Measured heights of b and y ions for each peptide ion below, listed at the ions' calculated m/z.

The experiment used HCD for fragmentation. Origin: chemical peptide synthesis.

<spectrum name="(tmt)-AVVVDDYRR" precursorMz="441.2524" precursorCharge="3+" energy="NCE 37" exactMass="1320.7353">
<peak_mz>166.114 175.119 247.645 301.207 305.159 362.672 400.276 412.206 461.741 494.283 499.344 511.275 574.319 598.413 609.310 713.440 724.337 823.406 828.466</peak_mz>
<rel_int>1 28 100 22 26 1 48 2 3 4 34 5 2 5 3 11 2 2 12</rel_int>
<label>"y(2)++" "y(1)" "y(3)++" "b(1)" "y(4)++" "y(5)++" "b(2)" "y(6)++" "y(7)++" "y(3)" "b(3)" "y(8)++" "b(8)++" "b(4)" "y(4)" "b(5)" "y(5)" "y(6)" "b(6)"</label>
</spectrum>

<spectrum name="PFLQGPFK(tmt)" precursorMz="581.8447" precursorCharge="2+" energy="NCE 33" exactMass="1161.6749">
<peak_mz>245.128 339.213 358.213 376.276 403.242 459.784 486.271 523.344 533.318 543.293 620.397 677.418 805.477 918.561 1065.629</peak_mz>
<rel_int>88 4 31 29 4 4 14 7 2 4 51 100 27 18 3</rel_int>
<label>"b(2)" "y(4)++" "b(3)" "y(1)" "y(5)++" "y(6)++" "b(4)" "y(2)" "y(7)++" "b(5)" "y(3)" "y(4)" "y(5)" "y(6)" "y(7)"</label>
</spectrum>

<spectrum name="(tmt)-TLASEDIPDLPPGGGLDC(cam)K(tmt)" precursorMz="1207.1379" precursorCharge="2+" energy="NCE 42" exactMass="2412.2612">
<peak_mz>331.218 376.276 444.302 515.339 536.306 565.297 602.371 651.333 731.414 764.417 821.439 846.441 878.460 935.482 959.525 1032.535 1129.587 1171.604 1242.671</peak_mz>
<rel_int>43 35 38 32 42 3 15 11 12 2 5 100 7 11 9 18 19 8 2</rel_int>
<label>"b(1)" "y(1)" "b(2)" "b(3)" "y(2)" "y(9)++" "b(4)" "y(3)" "b(5)" "y(4)" "y(5)" "b(6)" "y(6)" "y(7)" "b(7)" "y(8)" "y(9)" "b(9)" "y(10)"</label>
</spectrum>

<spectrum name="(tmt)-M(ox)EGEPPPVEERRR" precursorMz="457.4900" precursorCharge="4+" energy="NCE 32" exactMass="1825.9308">
<peak_mz>175.119 244.164 308.686 314.514 331.220 346.865 373.207 377.206 379.216 422.741 471.267 487.321 506.248 519.794 563.270 568.320 616.364 632.841 692.312 941.528</peak_mz>
<rel_int>17 3 5 3 1 21 3 26 27 2 54 2 25 82 33 100 1 2 40 1</rel_int>
<label>"y(1)" "y(3)++" "y(4)++" "y(7)+++" "y(2)" "y(8)+++" "y(5)++" "b(1)" "y(9)+++" "y(6)++" "y(7)++" "y(3)" "b(2)" "y(8)++" "b(3)" "y(9)++" "y(4)" "y(10)++" "b(4)" "y(7)"</label>
</spectrum>

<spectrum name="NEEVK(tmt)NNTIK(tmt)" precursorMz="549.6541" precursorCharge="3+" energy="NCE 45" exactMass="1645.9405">
<peak_mz>244.093 373.135 376.276 489.360 588.379 590.407 704.450 818.493 829.462 943.505</peak_mz>
<rel_int>32 17 100 38 6 19 6 7 3 2</rel_int>
<label>"b(2)" "b(3)" "y(1)" "y(2)" "y(6)++" "y(3)" "y(4)" "y(5)" "b(5)" "b(6)"</label>
</spectrum>